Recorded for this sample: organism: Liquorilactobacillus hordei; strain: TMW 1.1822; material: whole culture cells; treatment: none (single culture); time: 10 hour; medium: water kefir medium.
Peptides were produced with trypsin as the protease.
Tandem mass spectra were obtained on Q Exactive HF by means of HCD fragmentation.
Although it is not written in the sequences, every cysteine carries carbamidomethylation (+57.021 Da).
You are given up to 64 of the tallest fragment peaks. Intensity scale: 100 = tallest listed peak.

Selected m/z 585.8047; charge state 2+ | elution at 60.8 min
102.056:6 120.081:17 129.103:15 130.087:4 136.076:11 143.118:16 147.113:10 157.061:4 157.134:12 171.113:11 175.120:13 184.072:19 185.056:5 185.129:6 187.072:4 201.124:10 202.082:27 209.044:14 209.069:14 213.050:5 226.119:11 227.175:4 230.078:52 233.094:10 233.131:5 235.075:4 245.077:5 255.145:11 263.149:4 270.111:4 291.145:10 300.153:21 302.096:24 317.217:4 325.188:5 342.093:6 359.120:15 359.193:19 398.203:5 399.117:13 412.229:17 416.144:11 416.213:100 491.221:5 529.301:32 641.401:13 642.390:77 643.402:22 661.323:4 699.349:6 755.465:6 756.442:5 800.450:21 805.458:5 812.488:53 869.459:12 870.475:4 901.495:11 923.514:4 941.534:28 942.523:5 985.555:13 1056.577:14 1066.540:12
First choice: NDEGILIGPDK - secure
Molecular formula: C50H83N13O19
Theoretical neutral mass: 1169.5928 Da
Precursor error: +1.7 ppm
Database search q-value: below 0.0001
Protein match: Dipeptidase (BSQ49_05655, A0A3S6QNY6)
Protein's organism: Liquorilactobacillus hordei
Order taken from the database: P9-D10
Explained peaks: y1 (147.113), y3 (359.193), y4 (416.213), y5 (529.301), y6 (642.390), y7 (755.465), y8 (812.488), y9 (941.534), y10 (1056.577), b2 (230.078), b3 (359.120), b4 (416.144), y1-H2O (129.103), y1-NH3 (130.087), y4-H2O (398.203), y9-H2O (923.514), b2-NH3 (213.050), b3-NH3 (342.093), b4-NH3 (399.117), a2 (202.082), internal-GI-CO (143.118), internal-GI (171.113), internal-EG (187.072), internal-IL (227.175), internal-DE (245.077), internal-GPD (270.111), internal-EGI (300.153), internal-DEG (302.096), Imm-E (102.056)